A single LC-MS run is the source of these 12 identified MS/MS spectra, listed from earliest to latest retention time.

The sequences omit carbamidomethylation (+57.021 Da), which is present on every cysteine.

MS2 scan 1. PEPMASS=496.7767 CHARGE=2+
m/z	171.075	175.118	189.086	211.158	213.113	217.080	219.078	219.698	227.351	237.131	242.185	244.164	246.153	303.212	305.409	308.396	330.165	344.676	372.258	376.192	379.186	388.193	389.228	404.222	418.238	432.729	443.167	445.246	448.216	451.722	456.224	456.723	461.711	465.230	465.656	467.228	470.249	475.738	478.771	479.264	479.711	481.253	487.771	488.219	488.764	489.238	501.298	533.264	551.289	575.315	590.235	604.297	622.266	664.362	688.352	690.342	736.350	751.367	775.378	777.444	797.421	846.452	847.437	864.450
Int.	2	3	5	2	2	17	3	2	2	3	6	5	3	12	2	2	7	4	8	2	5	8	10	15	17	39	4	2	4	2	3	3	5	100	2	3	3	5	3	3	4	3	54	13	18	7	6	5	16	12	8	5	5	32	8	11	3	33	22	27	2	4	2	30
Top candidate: KLFADDRK
Estimated probability: 0.99
Fragment ions: 487.771: precursor-H2O²⁺, 432.729: y7²⁺, 751.367: y6, 864.450: y7, 418.238: y3, 303.212: y2, 575.315: b5, 690.342: b6, 242.185: b2, 604.297: y5, 533.264: y4, 376.192: y6²⁺

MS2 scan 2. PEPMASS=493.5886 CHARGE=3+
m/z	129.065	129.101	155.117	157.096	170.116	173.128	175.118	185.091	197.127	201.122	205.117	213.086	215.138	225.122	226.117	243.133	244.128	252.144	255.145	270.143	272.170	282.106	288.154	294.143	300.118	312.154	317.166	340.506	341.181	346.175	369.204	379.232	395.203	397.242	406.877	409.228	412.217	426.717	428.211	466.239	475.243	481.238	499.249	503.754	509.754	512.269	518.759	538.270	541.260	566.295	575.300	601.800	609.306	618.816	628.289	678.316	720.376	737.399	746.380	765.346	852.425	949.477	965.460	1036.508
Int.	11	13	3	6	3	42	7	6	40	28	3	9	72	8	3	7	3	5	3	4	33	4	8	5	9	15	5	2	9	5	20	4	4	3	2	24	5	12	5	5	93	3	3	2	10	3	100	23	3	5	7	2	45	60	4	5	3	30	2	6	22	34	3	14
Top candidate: EISLSPDKAEHPR
Estimated probability: 0.99
Fragment ions: 518.759: y9²⁺, 475.243: y8²⁺, 215.138: a2, 618.816: y11²⁺, 609.306: y5, 173.128: int. IS-CO, 949.477: y8, 272.170: y2, 737.399: y6, 201.122: int. IS, 409.228: y3, 538.270: y4, 852.425: y7, 369.204: y6²⁺, 312.154: b3-H2O, 1036.508: y9, 426.717: y7²⁺, 509.754: y9-H2O²⁺, 341.181: int. PDK, 300.118: int. SPD, 213.086: int. PD, 288.154: int. SLS, 225.122: b2-H2O, 243.133: b2, 175.118: y1, 575.300: y10²⁺, 185.091: int. SP, 157.096: int. SP-CO, 678.316: int. PDKAEH, 466.239: y8-H2O²⁺, 566.295: y10-H2O²⁺, 412.217: int. PDKA, 428.211: int. SPDK, 270.143: int. SLS-H2O, 282.106: int. SPD-H2O, 244.128: int. DK, 541.260: int. PDKAE, 255.145: y2-NH3, 512.269: b5-H2O, 205.117: y3²⁺, 720.376: y6-NH3

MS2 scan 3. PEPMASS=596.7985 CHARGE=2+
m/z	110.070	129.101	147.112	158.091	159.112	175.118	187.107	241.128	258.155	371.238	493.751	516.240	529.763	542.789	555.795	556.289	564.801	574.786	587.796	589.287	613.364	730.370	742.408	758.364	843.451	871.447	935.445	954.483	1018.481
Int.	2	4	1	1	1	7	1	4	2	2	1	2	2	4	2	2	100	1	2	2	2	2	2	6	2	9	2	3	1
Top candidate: TREEIELM[+15.9949]R
Estimated probability: 0.99
Fragment ions: 564.801: precursor-CH4SO²⁺, 871.447: b7, 175.118: y1, 758.364: b6, 241.128: b2-NH3, 954.483: b8-CH4SO, 613.364: y5-CH4SO, 371.238: y3-CH4SO, 742.408: y6-CH4SO, 258.155: b2, 516.240: b4, 935.445: y7, 587.796: precursor-H2O²⁺, 730.370: a6, 843.451: a7, 158.091: y1-NH3, 1018.481: b8

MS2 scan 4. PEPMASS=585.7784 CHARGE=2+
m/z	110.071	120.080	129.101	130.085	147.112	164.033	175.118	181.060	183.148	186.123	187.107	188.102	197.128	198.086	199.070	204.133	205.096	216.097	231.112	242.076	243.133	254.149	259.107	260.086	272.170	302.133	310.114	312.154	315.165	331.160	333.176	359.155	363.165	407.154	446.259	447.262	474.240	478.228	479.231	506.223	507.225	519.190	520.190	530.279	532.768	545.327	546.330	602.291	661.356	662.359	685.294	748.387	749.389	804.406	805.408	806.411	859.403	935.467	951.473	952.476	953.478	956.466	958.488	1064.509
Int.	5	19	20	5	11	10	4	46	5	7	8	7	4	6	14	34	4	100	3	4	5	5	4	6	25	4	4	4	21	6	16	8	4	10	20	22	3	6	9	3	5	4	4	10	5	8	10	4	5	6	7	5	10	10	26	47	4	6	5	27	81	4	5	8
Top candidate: DVPGVMNADPR
Estimated probability: 0.90
Fragment ions: 272.170: y2, 187.107: a2, 175.118: y1, 312.154: b3, 956.466: y9, 859.403: y8

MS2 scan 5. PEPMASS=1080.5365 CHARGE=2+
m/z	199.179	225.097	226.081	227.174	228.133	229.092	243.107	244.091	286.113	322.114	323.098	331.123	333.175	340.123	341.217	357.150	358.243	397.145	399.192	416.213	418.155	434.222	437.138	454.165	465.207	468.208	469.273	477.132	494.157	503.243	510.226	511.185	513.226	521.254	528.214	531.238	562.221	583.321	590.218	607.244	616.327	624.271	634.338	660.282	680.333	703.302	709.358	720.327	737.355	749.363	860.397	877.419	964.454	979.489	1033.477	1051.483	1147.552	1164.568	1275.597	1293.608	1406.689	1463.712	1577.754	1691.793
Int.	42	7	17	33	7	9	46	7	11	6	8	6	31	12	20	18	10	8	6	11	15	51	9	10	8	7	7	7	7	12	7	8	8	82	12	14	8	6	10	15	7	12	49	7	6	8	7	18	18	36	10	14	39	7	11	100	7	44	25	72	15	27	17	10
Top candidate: LINQNNGIEISSQDLSTGEK
Estimated probability: 0.99
Fragment ions: 1051.483: y10, 521.254: y5, 1293.608: y12, 434.222: y4, 634.338: y6, 243.107: int. NQ, 1164.568: y11, 199.179: a2, 964.454: y9, 749.363: y7, 227.174: b2, 333.175: y3, 1463.712: y14, 1275.597: y12-H2O, 341.217: b3, 357.150: int. NQN, 737.355: b7-NH3, 1577.754: y15, 418.155: int. SSQD, 1406.689: y13, 877.419: y8, 503.243: y5-H2O, 416.213: y4-H2O, 286.113: int. NNG, 1033.477: y10-H2O, 860.397: y8-NH3, 1691.793: y16, 229.092: int. NN, 244.091: int. QD, 469.273: b4, 616.327: y6-H2O, 228.133: int. IN, 1147.552: y11-NH3, 331.123: int. SQD, 680.333: b6-NH3, 583.321: b5

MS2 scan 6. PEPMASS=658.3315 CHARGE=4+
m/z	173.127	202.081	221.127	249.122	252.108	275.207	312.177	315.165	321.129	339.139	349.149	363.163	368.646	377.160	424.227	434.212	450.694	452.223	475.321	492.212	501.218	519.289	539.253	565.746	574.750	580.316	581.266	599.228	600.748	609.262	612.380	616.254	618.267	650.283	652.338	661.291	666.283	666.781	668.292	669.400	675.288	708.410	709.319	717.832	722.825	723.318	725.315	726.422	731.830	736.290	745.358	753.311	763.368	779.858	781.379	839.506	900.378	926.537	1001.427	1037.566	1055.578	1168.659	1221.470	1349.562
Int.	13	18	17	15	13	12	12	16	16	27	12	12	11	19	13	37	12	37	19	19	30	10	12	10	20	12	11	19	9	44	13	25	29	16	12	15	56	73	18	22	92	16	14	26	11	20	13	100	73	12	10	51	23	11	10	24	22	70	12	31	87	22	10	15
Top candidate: KEDNEHFTFSNLIESIGGHSIKK
Estimated probability: 0.99
Fragment ions: 726.422: y7, 675.288: b11²⁺, 1055.578: y10, 731.830: b12²⁺, 666.781: b11-NH3²⁺, 926.537: y9, 666.283: b11-H2O²⁺, 753.311: b6, 609.262: b10-H2O²⁺, 1037.566: y10-H2O, 501.218: b8²⁺, 618.267: b10²⁺, 339.139: int. GGHS, 616.254: b5, 839.506: y8, 1168.659: y11, 900.378: b7, 669.400: y6, 723.318: b12-NH3²⁺, 574.750: b9²⁺, 377.160: b6²⁺, 492.212: b8-H2O²⁺, 475.321: y4, 599.228: b5-NH3, 202.081: int. SN, 221.127: int. FT-CO, 315.165: int. SNL, 708.410: y7-H2O, 249.122: int. FT, 1349.562: b11, 725.315: a6, 252.108: int. GGH, 612.380: y5, 349.149: int. FSN, 450.694: b7²⁺, 1001.427: b8, 275.207: y2, 736.290: b6-NH3, 368.646: b6-NH3²⁺, 722.825: b12-H2O²⁺, 779.858: b13-NH3²⁺, 565.746: b9-H2O²⁺, 519.289: y10-H2O²⁺

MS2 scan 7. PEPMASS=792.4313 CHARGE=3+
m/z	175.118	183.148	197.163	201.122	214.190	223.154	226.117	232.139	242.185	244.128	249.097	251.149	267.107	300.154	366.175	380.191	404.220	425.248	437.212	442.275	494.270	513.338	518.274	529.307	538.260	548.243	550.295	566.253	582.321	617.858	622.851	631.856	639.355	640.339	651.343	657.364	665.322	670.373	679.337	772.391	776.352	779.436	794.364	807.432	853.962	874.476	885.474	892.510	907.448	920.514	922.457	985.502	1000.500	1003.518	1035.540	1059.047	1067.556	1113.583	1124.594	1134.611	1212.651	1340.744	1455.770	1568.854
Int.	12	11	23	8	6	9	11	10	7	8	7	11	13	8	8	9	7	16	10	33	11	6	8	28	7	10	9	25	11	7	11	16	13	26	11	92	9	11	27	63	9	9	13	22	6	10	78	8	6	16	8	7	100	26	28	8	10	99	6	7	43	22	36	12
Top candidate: KIEGLEHIDKVIDIDQSPIGR
Estimated probability: 0.99
Fragment ions: 1000.500: y9, 1113.583: y10, 657.364: y6, 885.474: y8, 772.391: y7, 1212.651: y11, 1455.770: y13, 442.275: y4, 529.307: y5, 1035.540: b9, 640.339: y6-NH3, 807.432: b7, 1340.744: y12, 425.248: y4-NH3, 631.856: b11²⁺, 920.514: b8, 267.107: int. EH, 639.355: y6-H2O, 1568.854: y14, 175.118: y1, 670.373: b6, 251.149: int. HI, 582.321: b10²⁺, 622.851: b11-H2O²⁺, 494.270: int. HIDK, 1067.556: y19²⁺, 232.139: y2, 437.212: int. GLEH, 223.154: int. HI-CO, 380.191: int. LEH, 779.436: a7, 300.154: int. IEG, 366.175: int. HID, 1059.047: y19-NH3²⁺, 518.274: b9²⁺, 244.128: int. DK, 242.185: b2, 404.220: b7²⁺, 249.097: int. EH-H2O, 214.190: a2

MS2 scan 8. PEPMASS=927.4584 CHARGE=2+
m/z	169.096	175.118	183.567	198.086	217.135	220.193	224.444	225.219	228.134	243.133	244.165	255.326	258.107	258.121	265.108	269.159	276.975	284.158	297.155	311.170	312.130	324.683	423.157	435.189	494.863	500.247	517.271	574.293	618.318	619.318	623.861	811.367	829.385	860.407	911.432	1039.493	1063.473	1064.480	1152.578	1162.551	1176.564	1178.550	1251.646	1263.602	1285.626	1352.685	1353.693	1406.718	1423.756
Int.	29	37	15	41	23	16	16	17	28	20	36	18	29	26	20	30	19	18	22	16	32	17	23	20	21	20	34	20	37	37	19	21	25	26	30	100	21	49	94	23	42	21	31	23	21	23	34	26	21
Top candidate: LMDAATVLGACGTAYALR
Estimated probability: 0.90
Fragment ions: 1039.493: y10, 1152.578: y11, 175.118: y1, 1353.693: y13 13C, 1251.646: y12, 911.432: y8, 258.107: int. DAA, 1352.685: y13, 217.135: a2

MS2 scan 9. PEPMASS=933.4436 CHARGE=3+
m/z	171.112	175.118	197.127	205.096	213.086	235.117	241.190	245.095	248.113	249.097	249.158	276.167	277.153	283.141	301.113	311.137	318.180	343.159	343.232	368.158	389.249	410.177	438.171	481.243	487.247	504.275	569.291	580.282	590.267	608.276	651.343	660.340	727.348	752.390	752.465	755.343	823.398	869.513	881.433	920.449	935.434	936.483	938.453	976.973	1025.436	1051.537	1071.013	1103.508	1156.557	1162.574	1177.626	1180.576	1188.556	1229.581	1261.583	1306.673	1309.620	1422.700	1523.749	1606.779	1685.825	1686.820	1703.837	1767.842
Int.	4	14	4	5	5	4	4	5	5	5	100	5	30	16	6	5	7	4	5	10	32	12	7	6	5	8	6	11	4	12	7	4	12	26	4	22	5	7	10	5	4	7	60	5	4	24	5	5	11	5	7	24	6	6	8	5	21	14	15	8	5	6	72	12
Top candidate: LYFGLGDQHPM[+15.9949]TLEEIGETFDLTR
Estimated probability: 0.99
Fragment ions: 249.158: a2, 1703.837: y15-CH4SO, 938.453: y8, 389.249: y3, 277.153: b2, 752.390: y6, 1180.576: y10, 1051.537: y9, 1309.620: y11, 283.141: int. YF-CO, 1523.749: y13, 1422.700: y12, 175.118: y1, 1767.842: y15, 368.158: int. YFG, 881.433: y7, 504.275: y4, 1606.779: y14-CH4SO, 1261.583: y22²⁺, 651.343: b6, 318.180: int. FGL, 438.171: int. GDQH, 481.243: b4, 301.113: int. GDQ, 276.167: y2, 205.096: int. FG, 311.137: int. YF, 245.095: int. PM[+15.9949], 1162.574: y10-H2O, 487.247: y4-NH3, 920.449: y8-H2O, 171.112: int. GL, 235.117: int. HP, 343.159: int. GLGD

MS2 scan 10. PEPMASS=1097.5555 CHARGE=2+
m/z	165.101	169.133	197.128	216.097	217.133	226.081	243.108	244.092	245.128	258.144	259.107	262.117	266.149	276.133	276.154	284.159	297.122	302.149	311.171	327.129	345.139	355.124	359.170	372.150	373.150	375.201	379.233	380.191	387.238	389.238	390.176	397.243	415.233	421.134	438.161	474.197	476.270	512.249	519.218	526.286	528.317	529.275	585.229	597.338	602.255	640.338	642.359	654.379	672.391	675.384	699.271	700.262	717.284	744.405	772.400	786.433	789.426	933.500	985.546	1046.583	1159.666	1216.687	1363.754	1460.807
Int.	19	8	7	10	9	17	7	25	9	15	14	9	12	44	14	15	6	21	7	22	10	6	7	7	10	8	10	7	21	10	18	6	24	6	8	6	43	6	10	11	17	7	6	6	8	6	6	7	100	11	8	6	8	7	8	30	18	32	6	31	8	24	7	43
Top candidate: FQNETNPFGIIFNPVSIEK
Estimated probability: 0.99
Fragment ions: 672.391: y6, 276.133: b2, 476.270: y4, 1460.807: y13, 933.500: y8, 1046.583: y9, 786.433: y7, 244.092: int. NE, 415.233: int. PFGI, 1216.687: y11, 327.129: int. NET-H2O, 302.149: int. PFG, 390.176: b3, 528.317: int. PFGII, 226.081: int. NE-H2O, 258.144: y2-H2O, 284.159: int. PVS, 259.107: b2-NH3, 276.154: y2, 266.149: int. PVS-H2O, 675.384: int. PFGIIF, 526.286: int. PVSIE, 389.238: y3, 345.139: int. NET, 373.150: b3-NH3, 216.097: int. TN, 519.218: b4, 217.133: int. PF-CO, 262.117: int. FN, 245.128: int. PF, 375.201: int. IFN, 717.284: b6-NH3, 169.133: int. PV-CO, 602.255: b5-H2O, 1159.666: y10, 359.170: int. NPF, 1363.754: y12, 654.379: y6-H2O, 311.171: int. NPV, 243.108: int. QN, 197.128: int. PV, 372.150: int. QNE, 397.243: int. PVSI

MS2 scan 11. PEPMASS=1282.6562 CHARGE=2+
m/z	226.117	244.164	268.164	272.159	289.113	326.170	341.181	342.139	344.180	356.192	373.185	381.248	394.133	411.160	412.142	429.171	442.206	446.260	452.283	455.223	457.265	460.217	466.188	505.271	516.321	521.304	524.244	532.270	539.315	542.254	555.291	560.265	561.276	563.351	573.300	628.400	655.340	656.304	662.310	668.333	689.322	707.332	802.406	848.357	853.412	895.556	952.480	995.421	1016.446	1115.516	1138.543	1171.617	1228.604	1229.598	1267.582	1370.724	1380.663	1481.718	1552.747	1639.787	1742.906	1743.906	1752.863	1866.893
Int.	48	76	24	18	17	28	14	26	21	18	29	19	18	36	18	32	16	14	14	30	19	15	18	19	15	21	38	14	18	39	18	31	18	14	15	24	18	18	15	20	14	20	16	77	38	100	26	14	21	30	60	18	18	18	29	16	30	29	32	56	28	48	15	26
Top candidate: LTELLQNLSATLEGEVGGAYTTQR
Estimated probability: 0.99
Fragment ions: 1138.543: y11, 1639.787: y16, 853.412: y8, 1552.747: y15, 1380.663: y13, 1267.582: y12, 1481.718: y14, 326.170: b3-H2O, 1866.893: y18, 952.480: y9, 344.180: b3, 668.333: y5, 457.265: b4, 505.271: y4, 356.192: int. LQN, 272.159: int. LSA, 1752.863: y17
Probable second peptide in the scan: LSSGGSALFPQFSICDPAVIASLPK (2+, m/z 1281.66): 244.164: y2, 560.265: b7, 628.400: y6, 895.556: y9, 1370.724: y13, 1742.906: y16

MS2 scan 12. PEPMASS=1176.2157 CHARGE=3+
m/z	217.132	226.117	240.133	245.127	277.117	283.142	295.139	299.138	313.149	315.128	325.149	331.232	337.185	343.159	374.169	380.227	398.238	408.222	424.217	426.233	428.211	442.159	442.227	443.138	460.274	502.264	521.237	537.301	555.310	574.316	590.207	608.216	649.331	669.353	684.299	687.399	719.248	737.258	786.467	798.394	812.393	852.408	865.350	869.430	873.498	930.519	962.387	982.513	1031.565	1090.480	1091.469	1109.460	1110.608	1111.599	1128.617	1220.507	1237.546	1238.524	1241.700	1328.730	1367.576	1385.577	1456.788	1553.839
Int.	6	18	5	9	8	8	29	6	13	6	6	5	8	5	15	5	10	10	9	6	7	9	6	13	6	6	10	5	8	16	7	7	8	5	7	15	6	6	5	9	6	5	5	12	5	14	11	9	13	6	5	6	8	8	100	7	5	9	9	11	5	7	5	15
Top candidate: ETDDFEKPFEFYYDFPGASLPTGSVLNEAIK
Estimated probability: 0.99
Fragment ions: 1128.617: y11, 226.117: int. PGA, 574.316: y5, 374.169: int. PFE, 687.399: y6, 1553.839: y16, 930.519: y9, 313.149: int. PGAS, 443.138: b4-H2O, 1031.565: y10, 1328.730: y13, 521.237: int. PFEF, 442.159: int. YYD, 245.127: int. PF, 1238.524: b10, 1241.700: y12, 1111.599: y11-NH3, 555.310: int. PTGSVL, 277.117: int. FE, 1110.608: y11-H2O, 1385.577: b11, 684.299: int. PFEFY, 1220.507: b10-H2O, 590.207: b5-H2O, 608.216: b5, 428.211: int. LNEA, 502.264: int. FEKP, 315.128: int. NEA, 442.227: int. PTGSV, 426.233: int. PGASL, 737.258: b6, 719.248: b6-H2O, 217.132: int. PF-CO, 1109.460: b9, 460.274: y4, 1091.469: b9-H2O, 865.350: b7, 343.159: int. PTGS, 1367.576: b11-H2O, 786.467: y7, 873.498: y8, 331.232: y3, 1456.788: y15

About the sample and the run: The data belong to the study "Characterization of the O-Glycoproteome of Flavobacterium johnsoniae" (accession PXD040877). The analysed material came from Flavobacterium johnsoniae UW101. The sample: strain: UW101; material: soluble fraction; extract: SDS-PAGE gel bands, trypsin digest. Enzyme: trypsin. Which instrument? Orbitrap Fusion Lumos.